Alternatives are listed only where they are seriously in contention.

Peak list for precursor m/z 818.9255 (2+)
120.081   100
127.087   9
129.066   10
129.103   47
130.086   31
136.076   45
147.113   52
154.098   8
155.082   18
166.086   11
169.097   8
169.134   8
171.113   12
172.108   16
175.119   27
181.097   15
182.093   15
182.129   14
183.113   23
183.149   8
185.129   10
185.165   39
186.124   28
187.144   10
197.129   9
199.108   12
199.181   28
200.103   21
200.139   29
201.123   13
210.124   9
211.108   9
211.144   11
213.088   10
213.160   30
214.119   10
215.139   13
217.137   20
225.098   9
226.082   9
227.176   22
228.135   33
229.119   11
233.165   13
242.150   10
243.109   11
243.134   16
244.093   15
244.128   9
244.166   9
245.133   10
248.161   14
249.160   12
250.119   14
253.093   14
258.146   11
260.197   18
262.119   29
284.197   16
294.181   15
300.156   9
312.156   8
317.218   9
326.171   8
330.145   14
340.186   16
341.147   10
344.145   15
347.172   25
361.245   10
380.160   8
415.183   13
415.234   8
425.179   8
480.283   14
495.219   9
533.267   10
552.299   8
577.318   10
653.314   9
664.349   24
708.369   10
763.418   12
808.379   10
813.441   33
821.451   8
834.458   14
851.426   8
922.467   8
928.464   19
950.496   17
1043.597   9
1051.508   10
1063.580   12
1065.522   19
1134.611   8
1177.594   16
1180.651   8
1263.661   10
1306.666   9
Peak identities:
120.081	imm F
147.113	y1
129.103	y1-H2O
130.086	y1-NH3
347.172	b3
664.349	y6
200.103	b2
284.197	int. LAV
172.108	a2
1177.594	y11
344.145	int. IDD
182.093	b2-H2O
834.458	y8
330.145	b3-NH3
248.161	y2
415.183	int. DDLA
763.418	y7
258.146	int. AVS
577.318	y5
361.245	y3
300.156	int. DLA
ID: QAFIDDLAVSSELTK [tentative] or QAFLDDLAVSSELTK [tentative]
Precursor neutral mass: 1635.836 Da

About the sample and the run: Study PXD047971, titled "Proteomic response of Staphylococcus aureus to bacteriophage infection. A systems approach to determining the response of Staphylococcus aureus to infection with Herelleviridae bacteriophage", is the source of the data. In terms of species, the sample is from Staphylococcus aureus. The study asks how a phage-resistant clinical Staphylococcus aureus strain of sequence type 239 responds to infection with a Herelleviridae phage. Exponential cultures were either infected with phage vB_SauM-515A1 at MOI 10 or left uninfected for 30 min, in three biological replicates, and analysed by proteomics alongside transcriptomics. The sample: strain: SA191REV (sequence type 239); material: cells; medium: LB. Digestion protease: trypsin. The measurements were made on Q Exactive HF.